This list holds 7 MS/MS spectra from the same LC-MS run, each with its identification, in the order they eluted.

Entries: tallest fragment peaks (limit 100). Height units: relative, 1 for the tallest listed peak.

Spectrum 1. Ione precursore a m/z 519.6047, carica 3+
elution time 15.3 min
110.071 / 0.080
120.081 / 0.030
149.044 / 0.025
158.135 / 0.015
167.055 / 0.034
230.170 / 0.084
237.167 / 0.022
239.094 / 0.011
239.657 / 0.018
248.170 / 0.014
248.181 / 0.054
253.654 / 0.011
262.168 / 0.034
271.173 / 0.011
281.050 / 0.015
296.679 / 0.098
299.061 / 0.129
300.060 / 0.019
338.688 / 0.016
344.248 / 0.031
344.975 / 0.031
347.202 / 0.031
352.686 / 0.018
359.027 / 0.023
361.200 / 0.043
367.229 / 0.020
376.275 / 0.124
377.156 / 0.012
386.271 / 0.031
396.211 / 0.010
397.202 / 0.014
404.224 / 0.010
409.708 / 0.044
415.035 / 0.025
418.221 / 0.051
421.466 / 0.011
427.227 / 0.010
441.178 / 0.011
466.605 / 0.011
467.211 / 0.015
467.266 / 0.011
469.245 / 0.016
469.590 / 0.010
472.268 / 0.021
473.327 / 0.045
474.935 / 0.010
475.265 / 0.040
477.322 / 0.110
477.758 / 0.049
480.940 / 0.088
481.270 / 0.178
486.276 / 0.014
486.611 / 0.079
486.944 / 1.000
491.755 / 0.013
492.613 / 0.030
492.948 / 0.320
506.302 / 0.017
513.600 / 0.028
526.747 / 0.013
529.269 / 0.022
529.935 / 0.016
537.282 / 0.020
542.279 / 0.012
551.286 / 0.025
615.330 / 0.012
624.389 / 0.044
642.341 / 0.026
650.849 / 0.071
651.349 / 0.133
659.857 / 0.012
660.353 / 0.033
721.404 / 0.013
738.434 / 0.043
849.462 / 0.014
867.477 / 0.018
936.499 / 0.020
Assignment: [TMT6plex]-RHS[Phospho]ENFTK[TMT6plex] (confident, 99%)
Ion assignments:
110.07: imm(H)
120.08: imm(F)
230.17: whole tag
253.65: b2-NH3++
262.17: b2++
296.68: b3-H3PO4++
361.20: b4-H3PO4++
376.28: y1
386.27: b1
418.22: b5-H3PO4++
467.21: b5++
477.32: y2
486.94: prec-H3PO4+++
491.76: b6-H3PO4++
506.30: b2-NH3
513.60: prec-H2O+++
537.28: y7-H3PO4++
542.28: b7-H3PO4++
624.39: y3
738.43: y4
849.46: y5-H2O
867.48: y5
936.50: y6-H3PO4

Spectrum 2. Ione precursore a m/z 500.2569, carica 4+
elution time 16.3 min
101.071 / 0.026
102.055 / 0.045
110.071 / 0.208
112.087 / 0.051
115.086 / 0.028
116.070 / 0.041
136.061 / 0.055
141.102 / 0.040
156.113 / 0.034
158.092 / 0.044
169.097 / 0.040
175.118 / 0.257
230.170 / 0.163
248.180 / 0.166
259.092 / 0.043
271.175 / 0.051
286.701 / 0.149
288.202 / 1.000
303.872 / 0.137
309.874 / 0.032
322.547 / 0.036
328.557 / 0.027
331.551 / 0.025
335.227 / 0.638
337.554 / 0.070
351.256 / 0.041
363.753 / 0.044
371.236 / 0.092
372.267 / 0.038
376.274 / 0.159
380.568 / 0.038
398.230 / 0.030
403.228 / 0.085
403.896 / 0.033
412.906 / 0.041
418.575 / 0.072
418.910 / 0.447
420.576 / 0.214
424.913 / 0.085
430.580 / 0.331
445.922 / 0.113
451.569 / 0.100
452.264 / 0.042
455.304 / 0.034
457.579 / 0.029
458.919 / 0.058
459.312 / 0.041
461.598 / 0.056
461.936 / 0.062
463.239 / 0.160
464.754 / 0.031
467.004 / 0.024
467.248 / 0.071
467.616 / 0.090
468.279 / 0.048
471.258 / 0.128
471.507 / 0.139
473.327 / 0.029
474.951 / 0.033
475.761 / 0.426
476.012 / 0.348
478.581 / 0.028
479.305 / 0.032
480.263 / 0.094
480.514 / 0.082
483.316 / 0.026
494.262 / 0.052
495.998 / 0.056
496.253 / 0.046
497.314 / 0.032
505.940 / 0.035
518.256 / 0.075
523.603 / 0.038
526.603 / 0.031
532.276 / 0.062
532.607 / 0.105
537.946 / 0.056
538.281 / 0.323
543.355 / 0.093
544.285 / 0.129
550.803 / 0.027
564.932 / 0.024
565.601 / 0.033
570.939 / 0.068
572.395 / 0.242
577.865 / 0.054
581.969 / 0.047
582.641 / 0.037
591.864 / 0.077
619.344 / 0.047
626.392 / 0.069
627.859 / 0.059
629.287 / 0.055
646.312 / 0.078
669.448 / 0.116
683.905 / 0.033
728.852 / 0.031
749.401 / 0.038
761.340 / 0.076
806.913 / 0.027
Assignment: [TMT6plex]-K[TMT6plex]RPS[Phospho]TEDQDDLR (fairly confident, 85%); alternatively [TMT6plex]-K[TMT6plex]RPST[Phospho]EDQDDLR (doubtful, 15%)
Too few site-determining ions to place the modification firmly.
Ion assignments, taking the likeliest candidate:
101.07: imm(Q)
102.06: imm(E)
112.09: imm(R-NH3)
158.09: y1-NH3
175.12: y1
230.17: whole tag
271.18: y2-NH3
288.20: y2
363.75: b2-NH3++
372.27: b2++
403.23: y3
451.57: b7+++
455.30: b4-H3PO4++
475.76: prec-H3PO4++++
476.01: prec-H3PO4++++ isotope
496.00: prec-NH3++++
496.25: prec-NH3++++ isotope
518.26: y4
570.94: b10+++
619.34: b6++
627.86: b7-H3PO4++
629.29: y5-NH3
646.31: y5
749.40: b9-H3PO4++
761.34: y6
806.91: b10-H3PO4++

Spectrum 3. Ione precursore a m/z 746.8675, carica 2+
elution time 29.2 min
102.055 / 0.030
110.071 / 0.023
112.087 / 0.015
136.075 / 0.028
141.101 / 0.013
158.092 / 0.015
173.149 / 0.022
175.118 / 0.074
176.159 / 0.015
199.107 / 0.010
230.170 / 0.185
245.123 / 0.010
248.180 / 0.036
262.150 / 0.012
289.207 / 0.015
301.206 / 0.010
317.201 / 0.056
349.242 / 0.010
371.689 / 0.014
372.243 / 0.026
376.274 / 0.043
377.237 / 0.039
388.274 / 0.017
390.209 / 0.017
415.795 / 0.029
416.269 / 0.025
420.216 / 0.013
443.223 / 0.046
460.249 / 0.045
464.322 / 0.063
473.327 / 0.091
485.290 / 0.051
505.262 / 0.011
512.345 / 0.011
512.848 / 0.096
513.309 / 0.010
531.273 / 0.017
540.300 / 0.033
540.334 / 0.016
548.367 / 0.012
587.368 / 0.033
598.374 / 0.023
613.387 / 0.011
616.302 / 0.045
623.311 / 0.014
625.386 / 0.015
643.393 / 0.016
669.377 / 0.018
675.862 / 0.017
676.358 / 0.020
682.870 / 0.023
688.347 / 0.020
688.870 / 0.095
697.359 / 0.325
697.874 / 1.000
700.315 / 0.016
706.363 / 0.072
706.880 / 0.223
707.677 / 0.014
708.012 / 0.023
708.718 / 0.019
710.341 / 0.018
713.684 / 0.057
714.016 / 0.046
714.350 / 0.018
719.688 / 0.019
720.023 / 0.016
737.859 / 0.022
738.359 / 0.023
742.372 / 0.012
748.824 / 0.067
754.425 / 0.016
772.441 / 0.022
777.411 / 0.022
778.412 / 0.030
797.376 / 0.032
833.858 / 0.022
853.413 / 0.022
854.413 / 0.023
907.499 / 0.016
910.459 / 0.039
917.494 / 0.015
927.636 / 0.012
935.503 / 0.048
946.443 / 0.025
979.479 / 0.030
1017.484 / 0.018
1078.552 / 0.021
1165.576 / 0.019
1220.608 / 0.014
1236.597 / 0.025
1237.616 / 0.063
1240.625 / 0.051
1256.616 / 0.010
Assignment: [TMT6plex]-SVS[Phospho]LSSYPTSR (confident, 99%)
Ion assignments:
112.09: imm(R-NH3)
136.08: imm(Y)
158.09: y1-NH3
175.12: y1
230.17: whole tag
245.12: y2-NH3
262.15: y2
289.21: a1
317.20: b1
388.27: a2
416.27: b2
443.22: y4-NH3
460.25: y4
485.29: b3-H3PO4
598.37: b4-H3PO4
623.31: y5
697.87: prec-H3PO4++
710.34: y6
737.86: prec-H2O++
738.36: prec-H2O++ isotope
772.44: b6-H3PO4
797.38: y7
910.46: y8
935.50: b7-H3PO4
979.48: y9-H3PO4
1078.55: y10-H3PO4

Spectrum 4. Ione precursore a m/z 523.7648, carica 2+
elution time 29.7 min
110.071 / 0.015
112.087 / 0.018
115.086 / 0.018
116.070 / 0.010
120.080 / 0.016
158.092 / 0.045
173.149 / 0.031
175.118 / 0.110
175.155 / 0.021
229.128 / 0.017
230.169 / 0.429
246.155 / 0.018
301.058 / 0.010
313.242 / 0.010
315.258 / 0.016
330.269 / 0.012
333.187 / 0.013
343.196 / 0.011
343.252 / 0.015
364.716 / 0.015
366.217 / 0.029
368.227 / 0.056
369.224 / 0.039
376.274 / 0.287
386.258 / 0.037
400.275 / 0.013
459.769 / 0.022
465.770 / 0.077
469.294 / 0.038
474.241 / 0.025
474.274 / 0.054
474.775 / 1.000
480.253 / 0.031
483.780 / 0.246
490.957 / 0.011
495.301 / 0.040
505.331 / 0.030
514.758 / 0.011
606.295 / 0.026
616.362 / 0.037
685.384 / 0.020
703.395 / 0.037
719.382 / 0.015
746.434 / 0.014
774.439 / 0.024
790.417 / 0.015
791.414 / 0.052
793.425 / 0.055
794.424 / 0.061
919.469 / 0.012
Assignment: [TMT6plex]-LGS[Phospho]FSAR (confident, 99%)
Ion assignments:
112.09: imm(R-NH3)
120.08: imm(F)
158.09: y1-NH3
175.12: y1
229.13: y2-NH3
230.17: whole tag
246.16: y2
315.26: a1
333.19: y3
343.25: b1
400.28: b2
469.29: b3-H3PO4
474.78: prec-H3PO4++
480.25: y4
514.76: prec-H2O++
606.30: y6-H3PO4
616.36: b4-H3PO4
703.40: b5-H3PO4
774.44: b6-H3PO4

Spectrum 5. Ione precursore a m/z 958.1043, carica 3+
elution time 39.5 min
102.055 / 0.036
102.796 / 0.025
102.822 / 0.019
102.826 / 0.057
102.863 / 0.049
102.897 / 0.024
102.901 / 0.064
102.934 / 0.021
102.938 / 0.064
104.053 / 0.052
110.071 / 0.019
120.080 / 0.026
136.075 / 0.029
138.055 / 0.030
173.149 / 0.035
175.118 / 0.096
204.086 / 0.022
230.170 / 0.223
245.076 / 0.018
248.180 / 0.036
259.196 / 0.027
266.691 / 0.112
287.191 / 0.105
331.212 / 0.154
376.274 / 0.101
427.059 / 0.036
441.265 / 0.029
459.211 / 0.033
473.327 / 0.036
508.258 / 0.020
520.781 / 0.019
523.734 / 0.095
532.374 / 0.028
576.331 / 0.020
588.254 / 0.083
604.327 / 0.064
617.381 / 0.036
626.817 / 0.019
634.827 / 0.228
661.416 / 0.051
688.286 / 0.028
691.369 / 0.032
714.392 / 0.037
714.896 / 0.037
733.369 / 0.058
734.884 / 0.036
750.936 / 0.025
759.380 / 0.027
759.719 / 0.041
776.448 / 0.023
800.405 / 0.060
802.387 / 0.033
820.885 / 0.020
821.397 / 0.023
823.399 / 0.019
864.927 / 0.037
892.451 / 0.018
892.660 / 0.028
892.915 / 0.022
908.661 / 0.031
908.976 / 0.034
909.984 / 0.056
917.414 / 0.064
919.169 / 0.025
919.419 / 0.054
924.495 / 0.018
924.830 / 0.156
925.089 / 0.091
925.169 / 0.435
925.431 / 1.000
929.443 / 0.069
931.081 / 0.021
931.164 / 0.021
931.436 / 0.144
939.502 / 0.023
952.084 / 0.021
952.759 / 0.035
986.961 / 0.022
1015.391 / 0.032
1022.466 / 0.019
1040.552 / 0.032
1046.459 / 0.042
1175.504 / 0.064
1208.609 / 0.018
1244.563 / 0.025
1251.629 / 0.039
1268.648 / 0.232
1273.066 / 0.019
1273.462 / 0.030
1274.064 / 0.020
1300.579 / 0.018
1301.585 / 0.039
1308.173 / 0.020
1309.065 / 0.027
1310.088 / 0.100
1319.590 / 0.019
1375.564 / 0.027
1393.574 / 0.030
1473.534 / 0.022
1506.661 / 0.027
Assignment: [TMT6plex]-GPGYES[Phospho]DEEMSLPMTYDEK[TMT6plex]R (fairly confident, 90%)
Ion assignments:
102.06: imm(E)
104.05: imm(M)
136.08: imm(Y)
175.12: y1
230.17: whole tag
245.08: int. DE
259.20: a1
266.69: y2++
287.19: b1
331.21: y3++
441.27: b3
520.78: y6++
532.37: y2
576.33: a4
604.33: b4
634.83: y8++
661.42: y3
691.37: y9++
733.37: b5
734.88: y10++
776.45: y4
800.41: y11++
802.39: b6-H3PO4
864.93: y12++
917.41: b7-H3PO4
925.43: prec-H3PO4+++
929.44: y13++
939.50: y5
952.08: prec-H2O+++
986.96: y14++
1015.39: b7
1040.55: y6
1046.46: b8-H3PO4
1175.50: b9-H3PO4
1244.56: y19-H3PO4++
1251.63: y8-NH3
1268.65: y8
1393.57: b11-H3PO4
1473.53: b11-H2O
1506.66: b12-H3PO4

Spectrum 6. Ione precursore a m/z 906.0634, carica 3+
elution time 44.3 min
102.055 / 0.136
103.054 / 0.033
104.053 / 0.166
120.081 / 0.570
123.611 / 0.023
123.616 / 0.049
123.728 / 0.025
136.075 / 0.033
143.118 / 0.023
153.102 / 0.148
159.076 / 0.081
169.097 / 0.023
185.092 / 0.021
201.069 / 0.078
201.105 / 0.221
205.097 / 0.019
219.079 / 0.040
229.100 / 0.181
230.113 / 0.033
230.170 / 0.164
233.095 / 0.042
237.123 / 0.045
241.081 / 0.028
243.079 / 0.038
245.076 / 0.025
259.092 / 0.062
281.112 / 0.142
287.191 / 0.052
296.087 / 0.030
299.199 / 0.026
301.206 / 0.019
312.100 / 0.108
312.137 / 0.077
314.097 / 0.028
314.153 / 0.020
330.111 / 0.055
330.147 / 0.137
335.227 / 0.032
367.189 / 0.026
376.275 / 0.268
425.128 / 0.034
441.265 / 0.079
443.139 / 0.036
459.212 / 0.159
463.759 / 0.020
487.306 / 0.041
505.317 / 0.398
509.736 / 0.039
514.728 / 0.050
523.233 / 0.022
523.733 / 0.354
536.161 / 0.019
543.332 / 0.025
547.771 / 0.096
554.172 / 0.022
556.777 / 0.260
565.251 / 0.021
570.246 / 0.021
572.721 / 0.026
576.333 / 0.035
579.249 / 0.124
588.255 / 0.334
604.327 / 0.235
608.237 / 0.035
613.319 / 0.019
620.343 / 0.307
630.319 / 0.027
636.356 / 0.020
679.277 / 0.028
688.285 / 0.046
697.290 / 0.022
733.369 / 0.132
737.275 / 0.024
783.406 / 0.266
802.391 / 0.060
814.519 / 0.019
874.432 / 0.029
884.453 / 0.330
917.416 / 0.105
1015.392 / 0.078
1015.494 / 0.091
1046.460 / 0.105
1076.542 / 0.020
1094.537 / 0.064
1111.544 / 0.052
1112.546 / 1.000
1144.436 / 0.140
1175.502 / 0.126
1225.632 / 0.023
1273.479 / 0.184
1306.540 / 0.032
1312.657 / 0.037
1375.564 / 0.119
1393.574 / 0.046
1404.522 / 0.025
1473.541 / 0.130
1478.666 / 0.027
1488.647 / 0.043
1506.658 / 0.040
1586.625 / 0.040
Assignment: [TMT6plex]-GPGYES[Phospho]DEEMSLPMTYDEK[TMT6plex] (confident, 99%)
Ion assignments:
102.06: imm(E)
104.05: imm(M)
136.08: imm(Y)
201.07: int. MS-H2O
201.11: int. PM-CO
219.08: int. MS
229.10: int. PM
230.17: whole tag
233.10: int. MT
241.08: int. EE-H2O
245.08: int. DE
259.09: int. EE
287.19: b1
312.14: int. PMT-H2O
330.15: int. PMT
376.28: y1
441.27: b3
487.31: y2-H2O
505.32: y2
547.77: y7-H2O++
556.78: y7++
576.33: a4
604.33: b4
608.24: int. PMTYD
613.32: y8++
620.34: y3
733.37: b5
737.28: int. PMTYDE
783.41: y4
802.39: b6-H3PO4
884.45: y5
917.42: b7-H3PO4
1015.39: b7
1015.49: y6
1046.46: b8-H3PO4
1094.54: y7-H2O
1112.55: y7
1144.44: b8
1175.50: b9-H3PO4
1225.63: y8
1273.48: b9
1306.54: b10-H3PO4
1312.66: y9
1393.57: b11-H3PO4
1404.52: b10
1473.54: b11-H2O
1506.66: b12-H3PO4
1586.63: b12-H2O

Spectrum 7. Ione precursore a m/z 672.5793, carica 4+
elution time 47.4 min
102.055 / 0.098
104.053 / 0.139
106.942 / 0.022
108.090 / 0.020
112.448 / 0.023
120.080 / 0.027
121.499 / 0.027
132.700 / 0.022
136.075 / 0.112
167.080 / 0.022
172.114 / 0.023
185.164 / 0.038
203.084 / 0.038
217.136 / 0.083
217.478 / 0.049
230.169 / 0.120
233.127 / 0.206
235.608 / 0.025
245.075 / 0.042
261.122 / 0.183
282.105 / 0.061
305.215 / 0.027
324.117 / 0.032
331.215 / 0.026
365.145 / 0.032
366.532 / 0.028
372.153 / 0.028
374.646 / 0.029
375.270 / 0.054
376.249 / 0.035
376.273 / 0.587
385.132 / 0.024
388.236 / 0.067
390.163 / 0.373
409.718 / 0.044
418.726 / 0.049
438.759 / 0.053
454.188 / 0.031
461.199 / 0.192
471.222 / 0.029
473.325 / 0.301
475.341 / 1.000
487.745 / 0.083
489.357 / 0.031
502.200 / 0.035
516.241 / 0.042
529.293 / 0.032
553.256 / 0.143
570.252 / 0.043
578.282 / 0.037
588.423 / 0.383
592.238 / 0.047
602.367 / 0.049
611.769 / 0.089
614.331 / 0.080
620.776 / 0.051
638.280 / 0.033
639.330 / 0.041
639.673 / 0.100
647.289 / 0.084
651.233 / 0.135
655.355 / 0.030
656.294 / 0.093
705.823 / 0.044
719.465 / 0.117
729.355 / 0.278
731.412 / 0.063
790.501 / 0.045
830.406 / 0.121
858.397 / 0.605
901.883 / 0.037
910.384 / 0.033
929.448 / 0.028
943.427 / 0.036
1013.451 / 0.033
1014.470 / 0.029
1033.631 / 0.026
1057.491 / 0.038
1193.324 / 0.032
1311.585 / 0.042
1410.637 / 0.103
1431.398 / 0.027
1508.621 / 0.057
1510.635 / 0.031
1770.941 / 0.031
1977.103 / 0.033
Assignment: [TMT6plex]-TGPEDEPS[Phospho]DTAVPYEAMIVK[TMT6plex] (fairly confident, 95%)
Ion assignments:
102.06: imm(E)
104.05: imm(M)
136.08: imm(Y)
203.08: int. AM
230.17: whole tag
233.13: int. PY-CO
245.08: int. ED
261.12: int. PY
331.22: b1
372.15: int. PYE-H2O
376.27: y1
388.24: b2
390.16: int. PYE
461.20: int. PYEA
475.34: y2
588.42: y3
592.24: int. PYEAM
614.33: b4
651.23: int. PS[Phospho]DTAV
719.47: y4
729.36: b5
790.50: y5
830.41: a6
858.40: b6
1311.59: b11-H3PO4
1410.64: b12-H3PO4
1508.62: b12

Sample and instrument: The sample material stems from Danio rerio. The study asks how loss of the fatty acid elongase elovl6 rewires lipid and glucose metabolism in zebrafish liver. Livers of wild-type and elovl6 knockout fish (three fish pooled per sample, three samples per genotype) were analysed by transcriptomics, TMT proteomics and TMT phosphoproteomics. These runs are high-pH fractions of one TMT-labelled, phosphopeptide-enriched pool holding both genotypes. Experimental condition: material: liver; extract: IMAC phosphopeptide enrichment; tmt mix: wild type and elovl6 knockout livers. Cleaved with trypsin. Spectra were recorded on Q Exactive Plus using HCD fragmentation.